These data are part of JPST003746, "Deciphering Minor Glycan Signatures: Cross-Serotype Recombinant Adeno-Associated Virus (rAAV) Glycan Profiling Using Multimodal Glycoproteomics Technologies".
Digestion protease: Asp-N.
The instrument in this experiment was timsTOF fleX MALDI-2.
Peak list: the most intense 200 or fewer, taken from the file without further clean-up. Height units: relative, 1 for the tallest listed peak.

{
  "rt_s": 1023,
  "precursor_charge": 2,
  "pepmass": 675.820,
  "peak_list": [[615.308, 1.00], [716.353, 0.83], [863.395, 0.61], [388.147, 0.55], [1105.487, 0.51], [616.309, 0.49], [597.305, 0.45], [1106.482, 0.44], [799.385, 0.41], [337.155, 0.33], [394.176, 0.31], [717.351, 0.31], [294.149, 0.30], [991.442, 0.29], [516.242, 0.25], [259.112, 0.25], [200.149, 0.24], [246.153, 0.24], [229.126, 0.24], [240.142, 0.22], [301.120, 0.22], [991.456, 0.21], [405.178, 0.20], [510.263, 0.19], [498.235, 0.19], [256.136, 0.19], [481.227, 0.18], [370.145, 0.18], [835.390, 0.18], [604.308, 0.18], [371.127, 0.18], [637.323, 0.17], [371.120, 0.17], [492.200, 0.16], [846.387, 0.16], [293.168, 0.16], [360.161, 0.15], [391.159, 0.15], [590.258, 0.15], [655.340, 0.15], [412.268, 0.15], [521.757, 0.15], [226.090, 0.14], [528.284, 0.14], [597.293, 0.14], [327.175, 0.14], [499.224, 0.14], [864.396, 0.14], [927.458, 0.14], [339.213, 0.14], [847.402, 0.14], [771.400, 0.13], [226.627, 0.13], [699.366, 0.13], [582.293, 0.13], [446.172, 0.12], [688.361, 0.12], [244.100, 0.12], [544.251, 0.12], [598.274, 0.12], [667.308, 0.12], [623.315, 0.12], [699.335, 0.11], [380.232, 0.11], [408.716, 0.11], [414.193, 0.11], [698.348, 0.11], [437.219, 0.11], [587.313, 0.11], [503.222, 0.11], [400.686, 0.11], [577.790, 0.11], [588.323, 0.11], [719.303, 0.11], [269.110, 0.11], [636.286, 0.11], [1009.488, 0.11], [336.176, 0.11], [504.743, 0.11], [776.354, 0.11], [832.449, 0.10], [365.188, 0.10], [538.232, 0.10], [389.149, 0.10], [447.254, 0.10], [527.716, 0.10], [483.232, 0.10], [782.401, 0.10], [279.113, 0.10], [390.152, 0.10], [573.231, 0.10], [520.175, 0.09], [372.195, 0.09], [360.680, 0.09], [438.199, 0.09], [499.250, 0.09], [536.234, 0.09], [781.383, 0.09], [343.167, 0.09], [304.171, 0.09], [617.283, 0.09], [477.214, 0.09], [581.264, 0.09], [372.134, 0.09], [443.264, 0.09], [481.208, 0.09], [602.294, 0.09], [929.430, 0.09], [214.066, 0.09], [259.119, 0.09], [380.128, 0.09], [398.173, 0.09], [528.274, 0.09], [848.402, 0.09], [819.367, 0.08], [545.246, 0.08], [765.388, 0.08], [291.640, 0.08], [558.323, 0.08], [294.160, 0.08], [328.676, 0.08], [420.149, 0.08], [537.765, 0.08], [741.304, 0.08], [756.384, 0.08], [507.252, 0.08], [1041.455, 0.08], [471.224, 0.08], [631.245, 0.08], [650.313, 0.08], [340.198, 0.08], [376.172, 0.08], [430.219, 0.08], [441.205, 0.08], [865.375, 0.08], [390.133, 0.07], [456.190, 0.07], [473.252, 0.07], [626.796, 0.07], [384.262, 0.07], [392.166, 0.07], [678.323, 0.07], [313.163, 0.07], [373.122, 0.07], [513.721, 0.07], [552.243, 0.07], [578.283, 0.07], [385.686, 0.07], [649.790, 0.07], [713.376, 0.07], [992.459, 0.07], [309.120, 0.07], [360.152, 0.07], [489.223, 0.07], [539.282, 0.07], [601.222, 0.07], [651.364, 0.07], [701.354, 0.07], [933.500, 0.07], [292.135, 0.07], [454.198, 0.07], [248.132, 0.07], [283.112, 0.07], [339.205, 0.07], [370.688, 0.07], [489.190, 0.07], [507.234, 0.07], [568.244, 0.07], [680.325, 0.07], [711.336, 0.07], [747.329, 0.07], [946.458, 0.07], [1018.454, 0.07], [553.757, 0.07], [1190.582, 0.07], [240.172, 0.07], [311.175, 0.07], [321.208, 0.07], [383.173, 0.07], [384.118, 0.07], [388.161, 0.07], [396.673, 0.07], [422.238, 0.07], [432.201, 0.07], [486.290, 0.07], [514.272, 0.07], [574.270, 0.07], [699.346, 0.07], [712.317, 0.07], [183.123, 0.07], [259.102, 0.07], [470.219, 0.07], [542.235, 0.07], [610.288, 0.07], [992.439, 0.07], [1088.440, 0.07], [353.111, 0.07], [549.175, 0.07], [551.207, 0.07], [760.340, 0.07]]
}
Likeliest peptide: SGNEKVTM[Oxidation]QNLN
Chance of being right: 0.99
Other candidates: n/a
Modified residues: oxidation on M8 | Formula: C53H91N17O22S | Calculated mass: 1349.6245 Da | Matched intensity: 33% | Bond coverage: 8 of 11 | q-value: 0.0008 | Specificity: one end was not made by the enzyme | Residues the ladder does not order: S1-N3, L11-N12
Peak identities: b3 (259.102); y3-NH3 (343.167); a4 (360.152); b4-NH3 (371.120); b4 (388.147); b4+i (389.149); b8²⁺ (432.201); y4-NH3 (471.224); y8-H2O²⁺ (473.252); b5-H2O (498.235); b5-NH3 (499.224); b5 (516.242); y9-H2O²⁺ (537.765); b10-H2O²⁺ (544.251); a6 (587.313); b6-H2O (597.305); b6-NH3 (598.274); b6 (615.308); b6+i (616.309); precursor-NH3²⁺ (667.308); a7 (688.361); b7-H2O (698.348); b7-NH3 (699.335); b7-H2O+i (699.346); b7 (716.353); b7+i (717.351); y6-NH3 (719.303); y7-CH4SO (771.400); y7 (835.390); b8 (863.395); b8+i (864.396); b9-CH4SO (927.458); y8-NH3 (946.458); b9 (991.456); b9+i (992.459); b10 (1105.487); b10+i (1106.482)